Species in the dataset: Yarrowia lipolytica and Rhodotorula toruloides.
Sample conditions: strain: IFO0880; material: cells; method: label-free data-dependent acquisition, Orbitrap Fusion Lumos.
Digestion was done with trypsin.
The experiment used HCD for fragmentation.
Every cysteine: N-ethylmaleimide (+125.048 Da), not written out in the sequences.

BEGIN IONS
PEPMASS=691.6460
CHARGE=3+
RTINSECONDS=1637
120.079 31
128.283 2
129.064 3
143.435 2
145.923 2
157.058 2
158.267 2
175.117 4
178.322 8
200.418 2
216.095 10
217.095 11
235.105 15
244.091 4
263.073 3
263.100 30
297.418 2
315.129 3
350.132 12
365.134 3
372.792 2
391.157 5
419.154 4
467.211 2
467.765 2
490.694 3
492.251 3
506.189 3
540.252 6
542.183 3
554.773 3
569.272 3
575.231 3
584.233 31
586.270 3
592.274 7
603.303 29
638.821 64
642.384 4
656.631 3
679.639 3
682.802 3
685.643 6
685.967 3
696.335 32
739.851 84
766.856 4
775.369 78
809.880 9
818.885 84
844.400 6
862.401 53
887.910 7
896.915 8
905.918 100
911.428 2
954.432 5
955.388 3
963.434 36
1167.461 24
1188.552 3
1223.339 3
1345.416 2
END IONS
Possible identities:
1. FDSSSASDAPTTNSGRGPYR, 99%
PTMs: none; Formula: C85H129N27O34; Precursor error: -1.6 ppm; Explained intensity: 80%; Bond coverage: 12 of 19; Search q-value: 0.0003; Protein match: BY PROTMAP: gi|472584693|gb|EMS22279.1| transmembrane receptor [Rhodosporidium toruloides NP11] gi|647399200|emb|CDR43741.1| RHTO0S08e05138g1_1 [Rhodosporidium toruloides] (FGENESH: predicted gene_5.464, A0A0K3CDR3); Protein positions: 128-147; Species: Rhodotorula toruloides; Observed mass: 2071.916 Da; Order not shown by the fragments: T11-R16, G17-Y19
Peak identities: 120.079 (imm F) | 175.117 (y1+) | 216.095 (internal TN) | 235.105 (a2+) | 263.100 (b2+) | 350.132 (b3+) | 419.154 (b4-H2O+) | 492.251 (y4+) | 506.189 (b5-H2O+) | 554.773 (y10++) | 603.303 (y11++) | 638.821 (y12++) | 685.643 (prec-H2O+++) | 685.967 (prec-NH3+++) | 696.335 (y13++) | 739.851 (y14++) | 766.856 (y15-NH3++) | 775.369 (y15++) | 809.880 (y16-H2O++) | 818.885 (y16++) | 862.401 (y17++) | 896.915 (y18-H2O++) | 905.918 (y18++) | 954.432 (y19-H2O++) | 963.434 (y19++)